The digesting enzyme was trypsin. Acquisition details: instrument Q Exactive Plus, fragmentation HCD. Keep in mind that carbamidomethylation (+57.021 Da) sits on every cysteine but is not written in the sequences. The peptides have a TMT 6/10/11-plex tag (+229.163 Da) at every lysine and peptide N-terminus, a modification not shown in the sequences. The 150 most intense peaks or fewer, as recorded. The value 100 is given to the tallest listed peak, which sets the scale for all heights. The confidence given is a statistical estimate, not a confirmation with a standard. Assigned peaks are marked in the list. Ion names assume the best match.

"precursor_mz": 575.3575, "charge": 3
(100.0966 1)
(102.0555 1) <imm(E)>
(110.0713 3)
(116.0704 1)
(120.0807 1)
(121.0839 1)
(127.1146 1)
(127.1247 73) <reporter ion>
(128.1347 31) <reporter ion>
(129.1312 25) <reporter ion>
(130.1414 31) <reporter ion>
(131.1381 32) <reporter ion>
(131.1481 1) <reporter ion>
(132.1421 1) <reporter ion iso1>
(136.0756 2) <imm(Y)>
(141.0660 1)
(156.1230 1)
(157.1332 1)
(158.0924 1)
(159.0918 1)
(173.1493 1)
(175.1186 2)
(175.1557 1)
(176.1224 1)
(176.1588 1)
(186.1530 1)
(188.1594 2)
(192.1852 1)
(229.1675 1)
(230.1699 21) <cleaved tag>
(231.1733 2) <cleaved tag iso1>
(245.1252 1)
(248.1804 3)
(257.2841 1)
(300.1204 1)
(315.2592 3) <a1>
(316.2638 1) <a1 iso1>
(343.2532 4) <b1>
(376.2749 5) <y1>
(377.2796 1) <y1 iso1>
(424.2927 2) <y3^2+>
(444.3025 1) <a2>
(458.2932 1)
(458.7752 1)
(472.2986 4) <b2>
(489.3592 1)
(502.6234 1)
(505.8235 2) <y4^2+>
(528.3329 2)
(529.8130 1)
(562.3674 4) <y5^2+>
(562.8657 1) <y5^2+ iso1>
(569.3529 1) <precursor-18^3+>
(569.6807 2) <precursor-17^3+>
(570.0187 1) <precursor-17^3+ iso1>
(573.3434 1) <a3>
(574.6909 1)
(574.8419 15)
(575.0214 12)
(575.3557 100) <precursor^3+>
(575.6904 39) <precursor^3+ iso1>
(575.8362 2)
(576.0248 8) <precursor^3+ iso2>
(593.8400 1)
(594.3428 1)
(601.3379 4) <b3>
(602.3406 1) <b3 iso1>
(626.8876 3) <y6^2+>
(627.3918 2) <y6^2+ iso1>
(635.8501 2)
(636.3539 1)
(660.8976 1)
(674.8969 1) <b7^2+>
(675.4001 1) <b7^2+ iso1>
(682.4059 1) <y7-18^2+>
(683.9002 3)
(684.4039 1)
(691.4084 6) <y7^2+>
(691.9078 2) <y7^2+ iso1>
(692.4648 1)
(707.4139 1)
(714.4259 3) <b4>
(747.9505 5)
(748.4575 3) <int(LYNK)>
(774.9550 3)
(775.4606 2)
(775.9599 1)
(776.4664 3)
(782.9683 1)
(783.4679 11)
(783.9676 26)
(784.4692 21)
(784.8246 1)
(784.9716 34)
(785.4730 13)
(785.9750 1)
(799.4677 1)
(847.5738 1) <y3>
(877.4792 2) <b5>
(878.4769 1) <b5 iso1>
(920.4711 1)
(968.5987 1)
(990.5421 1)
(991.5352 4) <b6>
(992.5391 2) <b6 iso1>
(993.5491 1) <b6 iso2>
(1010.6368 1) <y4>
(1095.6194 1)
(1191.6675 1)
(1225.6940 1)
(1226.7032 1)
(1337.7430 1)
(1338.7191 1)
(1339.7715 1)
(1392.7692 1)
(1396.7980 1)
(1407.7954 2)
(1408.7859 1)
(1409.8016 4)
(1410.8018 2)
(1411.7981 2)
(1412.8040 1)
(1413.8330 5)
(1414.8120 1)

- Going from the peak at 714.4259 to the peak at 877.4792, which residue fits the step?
  Delta = 163.0533; match: tyrosine (Y) (residue mass 163.0633).

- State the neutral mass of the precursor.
  First m/z − 1.00728, then × 3: 1723.051 Da.

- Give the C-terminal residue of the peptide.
  K, lysine.

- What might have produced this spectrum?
  LEELYNKK 99%

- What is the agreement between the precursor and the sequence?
  The calculated m/z equals 575.3569; accordingly, the error equals +1.1 ppm.

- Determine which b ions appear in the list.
  b1, b2, b3, b4, b5, b6 and b7.